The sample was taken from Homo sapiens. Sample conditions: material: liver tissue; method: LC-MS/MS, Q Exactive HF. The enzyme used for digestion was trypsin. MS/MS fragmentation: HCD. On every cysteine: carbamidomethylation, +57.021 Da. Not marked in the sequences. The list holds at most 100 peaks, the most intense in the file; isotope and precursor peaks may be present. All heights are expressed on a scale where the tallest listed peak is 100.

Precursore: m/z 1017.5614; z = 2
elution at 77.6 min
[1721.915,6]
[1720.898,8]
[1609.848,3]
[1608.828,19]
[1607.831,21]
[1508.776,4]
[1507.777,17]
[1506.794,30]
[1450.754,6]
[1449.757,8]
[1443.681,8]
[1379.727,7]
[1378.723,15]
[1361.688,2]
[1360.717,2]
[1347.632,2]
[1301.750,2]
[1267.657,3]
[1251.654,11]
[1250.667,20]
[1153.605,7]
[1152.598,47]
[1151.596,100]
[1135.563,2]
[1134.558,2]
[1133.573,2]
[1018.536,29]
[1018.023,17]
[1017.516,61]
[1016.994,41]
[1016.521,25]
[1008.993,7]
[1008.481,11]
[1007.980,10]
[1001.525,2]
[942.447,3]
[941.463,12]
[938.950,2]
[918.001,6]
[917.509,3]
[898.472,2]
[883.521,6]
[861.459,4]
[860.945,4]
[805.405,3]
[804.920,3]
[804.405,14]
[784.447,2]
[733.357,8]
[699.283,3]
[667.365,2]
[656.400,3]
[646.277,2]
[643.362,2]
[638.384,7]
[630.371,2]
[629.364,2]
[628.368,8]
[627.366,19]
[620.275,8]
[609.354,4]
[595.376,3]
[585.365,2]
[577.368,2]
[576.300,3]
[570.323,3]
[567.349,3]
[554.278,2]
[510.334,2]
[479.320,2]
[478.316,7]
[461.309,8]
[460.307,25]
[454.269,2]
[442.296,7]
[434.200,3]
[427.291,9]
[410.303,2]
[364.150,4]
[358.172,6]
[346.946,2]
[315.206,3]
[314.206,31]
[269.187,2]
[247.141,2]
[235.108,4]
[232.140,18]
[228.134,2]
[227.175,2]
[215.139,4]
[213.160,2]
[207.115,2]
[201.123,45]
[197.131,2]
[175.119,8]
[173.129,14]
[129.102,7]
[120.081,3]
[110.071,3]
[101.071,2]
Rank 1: TVILTGAQVPIHALWSDGR [confident, 99%]
Modifications: none
Calculated monoisotopic mass: 2033.1058 Da
Precursor mass error: +1.2 ppm
Observed mass: 2033.108 Da
Residues whose order the peaks leave open: T1-V2, P10-I11, S16-D17
Assigned peaks: imm. Q at 101.071 | imm. H at 110.071 | a2 at 173.129 | y1 at 175.119 | int VP at 197.131 | b2 at 201.123 | int VI at 213.160 | int LT at 215.139 | int IL at 227.175 | int QV at 228.134 | y2 at 232.140 | b3 at 314.206 | int TGAQ at 358.172 | b4 at 427.291 | y4 at 434.200 | b5-H2O at 510.334 | b6-H2O at 567.349 | y10++ at 576.300 | b6 at 585.365 | y5 at 620.275 | b7-H2O at 638.384 | b7 at 656.400 | y6 at 733.357 | b8 at 784.447 | y7 at 804.405 | y7 isotope at 805.405 | y16++ at 860.945 | b9 at 883.521 | y17++ at 917.509 | y8 at 941.463 | y10-H2O at 1133.573 | y10-NH3 at 1134.558 | y10-NH3 isotope at 1135.563 | y10 at 1151.596 | y10 isotope at 1152.598 | y10 2nd isotope at 1153.605 | y11 at 1250.667 | b13 at 1301.750 | y12-H2O at 1360.717 | y12-NH3 at 1361.688 | y12 at 1378.723 | y12 isotope at 1379.727 | y13 at 1449.757 | y13 isotope at 1450.754 | y14 at 1506.794 | y15 at 1607.831 | y15 isotope at 1608.828 | y16 at 1720.898 | y16 isotope at 1721.915